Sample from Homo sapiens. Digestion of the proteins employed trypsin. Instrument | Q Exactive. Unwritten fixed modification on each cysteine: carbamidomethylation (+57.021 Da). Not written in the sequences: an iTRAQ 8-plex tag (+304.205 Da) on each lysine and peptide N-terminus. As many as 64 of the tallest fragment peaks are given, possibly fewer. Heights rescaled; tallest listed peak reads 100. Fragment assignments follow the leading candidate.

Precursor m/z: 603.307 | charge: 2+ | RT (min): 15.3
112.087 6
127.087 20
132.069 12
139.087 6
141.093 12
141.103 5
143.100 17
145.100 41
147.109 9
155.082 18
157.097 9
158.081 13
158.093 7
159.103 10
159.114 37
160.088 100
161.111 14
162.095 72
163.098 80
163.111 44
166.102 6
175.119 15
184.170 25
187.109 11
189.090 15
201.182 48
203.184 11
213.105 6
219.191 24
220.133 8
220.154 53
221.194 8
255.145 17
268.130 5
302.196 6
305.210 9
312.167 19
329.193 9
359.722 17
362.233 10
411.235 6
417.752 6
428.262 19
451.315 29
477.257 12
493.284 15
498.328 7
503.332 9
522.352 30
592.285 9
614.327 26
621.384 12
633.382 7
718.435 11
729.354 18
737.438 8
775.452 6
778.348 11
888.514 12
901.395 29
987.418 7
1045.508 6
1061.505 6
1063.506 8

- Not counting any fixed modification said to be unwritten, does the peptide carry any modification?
  No, nothing to report.

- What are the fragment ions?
  175.119 is y1+ +R | 329.193 is y3+ +GP | 428.262 is y4+ +V | 614.327 is y6+ +GE | 729.354 is y7+ +D | 362.233 is b1+ +G | 477.257 is b2+ +D | 592.285 is b3+ +D | 778.348 is b5+ +GE | 158.093 is y1-NH3+ | 255.145 is y2-NH3+ | 312.167 is y3-NH3+ | 411.235 is y4-NH3+ | 112.087 is Imm-R-NH3 | 305.210 is cleaved tag

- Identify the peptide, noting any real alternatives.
  GDDGEVGPR (0.99)

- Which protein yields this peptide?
  Collagen alpha-1(V) chain (COL5A1, P20908), residues 664 to 672.

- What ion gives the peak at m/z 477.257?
  At m/z 477.257: b2+, corresponding to the first 2 residues (GD), charge 1+.